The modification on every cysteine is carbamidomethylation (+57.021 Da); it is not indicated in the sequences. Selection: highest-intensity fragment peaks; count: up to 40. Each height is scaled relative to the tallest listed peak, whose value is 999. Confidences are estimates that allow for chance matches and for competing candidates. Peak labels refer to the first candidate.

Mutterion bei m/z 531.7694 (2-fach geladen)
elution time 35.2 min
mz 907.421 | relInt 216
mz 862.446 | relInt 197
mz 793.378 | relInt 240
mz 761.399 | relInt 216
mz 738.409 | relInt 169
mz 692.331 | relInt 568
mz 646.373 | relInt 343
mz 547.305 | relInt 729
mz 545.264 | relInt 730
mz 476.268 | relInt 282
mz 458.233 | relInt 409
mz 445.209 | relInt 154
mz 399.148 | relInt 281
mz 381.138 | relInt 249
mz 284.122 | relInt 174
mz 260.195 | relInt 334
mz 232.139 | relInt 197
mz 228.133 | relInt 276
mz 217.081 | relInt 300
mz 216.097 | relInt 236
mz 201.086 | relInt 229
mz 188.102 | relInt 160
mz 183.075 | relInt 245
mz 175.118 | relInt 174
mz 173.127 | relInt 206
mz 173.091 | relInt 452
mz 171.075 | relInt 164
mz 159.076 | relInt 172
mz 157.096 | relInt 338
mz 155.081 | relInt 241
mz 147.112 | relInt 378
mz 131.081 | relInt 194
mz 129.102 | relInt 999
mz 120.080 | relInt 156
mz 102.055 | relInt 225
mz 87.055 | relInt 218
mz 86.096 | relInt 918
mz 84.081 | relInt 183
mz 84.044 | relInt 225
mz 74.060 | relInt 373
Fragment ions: y1 +K (147.112) | y2 +I (260.195) | y4 +SE (476.268) | y5 +A (547.305) | y6 +V (646.373) | y7 +D (761.399) | y8 +T (862.446) | b2 +EA (201.086) | y1-H2O (129.102) | b2-H2O (183.075) | b3-H2O (284.122) | b4-H2O (399.148) | a1 (102.055) | a2 (173.091) | T immonium (74.060) | E-H2O immonium (84.044) | K-NH3 immonium (84.081) | L/I immonium (86.096)
Proposed sequence: EATDVASEIK
P(correct): 99%
Elemental formula: C44H75N11O19 | Calculated monoisotopic mass: 1061.5241 Da | Precursor mass error: +0.2 ppm | Share of listed intensity explained: 54% | Cleavages seen: 7 of 9 | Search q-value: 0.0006 | Protein: Nucleolar protein 56 (NOP56, A0A671U415) | Position in protein: 428-437 | Measured neutral mass: 1061.524 Da | Order not fixed by the main ion series: E1-A2, S7-E8
Probably mixed in: GVNTFSPEGR (2+), giving b2 (157.096) | y1 (175.118) | y2 (232.139) | y4 (458.233) | y5 (545.264) | y6 (692.331) | y7 (793.378) | y8 (907.421)

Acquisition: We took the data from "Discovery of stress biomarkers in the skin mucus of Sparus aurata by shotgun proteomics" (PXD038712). Sample organism: Sparus aurata. Recorded for this sample: material: skin mucus; treatment: hypoxia. The peptides come from proteins digested with trypsin. Instrument: Q Exactive.